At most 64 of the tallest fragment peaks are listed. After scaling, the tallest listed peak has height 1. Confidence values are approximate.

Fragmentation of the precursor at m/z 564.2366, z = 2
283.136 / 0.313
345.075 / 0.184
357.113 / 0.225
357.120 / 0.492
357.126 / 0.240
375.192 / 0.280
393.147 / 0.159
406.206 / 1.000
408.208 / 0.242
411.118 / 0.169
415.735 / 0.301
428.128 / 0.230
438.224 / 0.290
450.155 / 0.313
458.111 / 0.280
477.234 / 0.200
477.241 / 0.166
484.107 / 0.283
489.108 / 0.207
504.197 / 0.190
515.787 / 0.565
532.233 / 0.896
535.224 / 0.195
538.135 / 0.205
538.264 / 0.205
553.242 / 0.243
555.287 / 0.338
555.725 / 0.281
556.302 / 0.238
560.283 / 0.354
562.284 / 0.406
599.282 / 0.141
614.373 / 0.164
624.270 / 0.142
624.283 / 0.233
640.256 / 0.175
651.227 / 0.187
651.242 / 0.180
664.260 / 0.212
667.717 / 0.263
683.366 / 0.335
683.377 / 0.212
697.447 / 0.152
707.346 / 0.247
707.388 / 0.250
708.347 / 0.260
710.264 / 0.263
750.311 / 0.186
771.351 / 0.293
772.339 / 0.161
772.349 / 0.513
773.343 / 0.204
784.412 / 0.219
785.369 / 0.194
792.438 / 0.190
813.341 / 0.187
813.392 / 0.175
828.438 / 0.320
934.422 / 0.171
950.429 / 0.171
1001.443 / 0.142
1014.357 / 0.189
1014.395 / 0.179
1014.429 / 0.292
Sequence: IY[+79.9663]FM[+15.9949]AGSSR
Confidence: 0.99
Modifications: phosphorylation on Y2 and oxidation on M4
Error: +6.0 ppm
Bond coverage: 5 of 8
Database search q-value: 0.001
Species: Homo sapiens
Neutral mass: 1126.459 Da
Fragment matches: 357.120 b2; 406.206 y4; 477.241 y5; 504.197 b3; 532.233 parent-CH4SO++; 555.725 parent-NH3++; 560.283 y6-CH4SO; 624.283 y6; 651.227 b4; 707.346 y7-CH4SO; 771.351 y7; 1014.357 y8

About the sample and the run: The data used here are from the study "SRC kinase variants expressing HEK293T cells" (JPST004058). The sample was taken from Homo sapiens. HEK293T cells expressing GFP-fused SRC kinase domain variants were compared with GFP-only control cells. Phosphopeptides were enriched and analysed by phosphoproteomics to study the effects of the variants. Experimental condition: strain: HEK293T; material: cell lysate; extract: TiO2 phosphopeptide enrichment. Digestion of the proteins employed trypsin.